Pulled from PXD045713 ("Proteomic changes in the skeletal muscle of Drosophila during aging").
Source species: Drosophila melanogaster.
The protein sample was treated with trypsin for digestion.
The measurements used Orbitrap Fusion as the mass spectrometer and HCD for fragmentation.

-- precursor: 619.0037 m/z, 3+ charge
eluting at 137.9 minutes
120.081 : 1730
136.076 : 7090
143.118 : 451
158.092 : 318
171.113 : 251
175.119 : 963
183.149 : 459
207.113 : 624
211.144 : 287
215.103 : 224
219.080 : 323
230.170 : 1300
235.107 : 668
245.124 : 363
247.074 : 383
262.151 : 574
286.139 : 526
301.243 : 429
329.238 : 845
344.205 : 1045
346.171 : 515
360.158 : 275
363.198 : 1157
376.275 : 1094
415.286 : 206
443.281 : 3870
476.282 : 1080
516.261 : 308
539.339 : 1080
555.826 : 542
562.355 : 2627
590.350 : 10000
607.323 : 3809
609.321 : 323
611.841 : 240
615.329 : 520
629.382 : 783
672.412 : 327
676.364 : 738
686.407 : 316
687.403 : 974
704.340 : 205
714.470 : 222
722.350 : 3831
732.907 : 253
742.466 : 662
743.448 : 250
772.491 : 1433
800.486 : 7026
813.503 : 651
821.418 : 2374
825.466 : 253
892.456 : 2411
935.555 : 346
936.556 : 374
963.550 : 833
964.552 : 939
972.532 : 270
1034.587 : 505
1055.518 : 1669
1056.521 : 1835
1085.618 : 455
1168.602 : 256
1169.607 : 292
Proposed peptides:
* [TMT6plex]-VNFPLYAVDMLTSR: 0.99
Precursor error: -1.1 ppm
Intensity explained: 87%
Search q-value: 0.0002
Residues the ladder does not order: none
Fragment annotation:
120.081 : 1730 (imm. F)
136.076 : 7090 (imm. Y)
143.118 : 451 (internal AV-CO)
158.092 : 318 (y1-NH3)
171.113 : 251 (internal AV)
175.119 : 963 (y1)
183.149 : 459 (internal PL-CO)
207.113 : 624 (internal YA-CO)
211.144 : 287 (internal PL)
215.103 : 224 (internal VD)
219.080 : 323 (internal DM-CO)
230.170 : 1300 (intact tag)
235.107 : 668 (internal YA)
245.124 : 363 (y2-NH3)
247.074 : 383 (internal DM)
262.151 : 574 (y2)
286.139 : 526 (internal AVD)
301.243 : 429 (a1)
329.238 : 845 (b1)
344.205 : 1045 (unassigned)
346.171 : 515 (y3-NH3)
360.158 : 275 (internal DML)
363.198 : 1157 (y3)
376.275 : 1094 (unassigned)
415.286 : 206 (a2)
443.281 : 3870 (b2)
476.282 : 1080 (y4)
516.261 : 308 (unassigned)
539.339 : 1080 (unassigned)
555.826 : 542 (unassigned)
562.355 : 2627 (a3)
590.350 : 10000 (b3)
607.323 : 3809 (y5)
609.321 : 323 (unassigned)
611.841 : 240 (unassigned)
615.329 : 520 (unassigned)
629.382 : 783 (unassigned)
672.412 : 327 (unassigned)
676.364 : 738 (unassigned)
686.407 : 316 (unassigned)
687.403 : 974 (b4)
704.340 : 205 (y6-H2O)
714.470 : 222 (unassigned)
722.350 : 3831 (y6)
732.907 : 253 (unassigned)
742.466 : 662 (unassigned)
743.448 : 250 (unassigned)
772.491 : 1433 (a5)
800.486 : 7026 (b5)
813.503 : 651 (unassigned)
821.418 : 2374 (y7)
825.466 : 253 (unassigned)
892.456 : 2411 (y8)
935.555 : 346 (a6)
936.556 : 374 (a6 isotope)
963.550 : 833 (b6)
964.552 : 939 (b6 isotope)
972.532 : 270 (unassigned)
1034.587 : 505 (b7)
1055.518 : 1669 (y9)
1056.521 : 1835 (y9 isotope)
1085.618 : 455 (unassigned)
1168.602 : 256 (y10)
1169.607 : 292 (y10 isotope)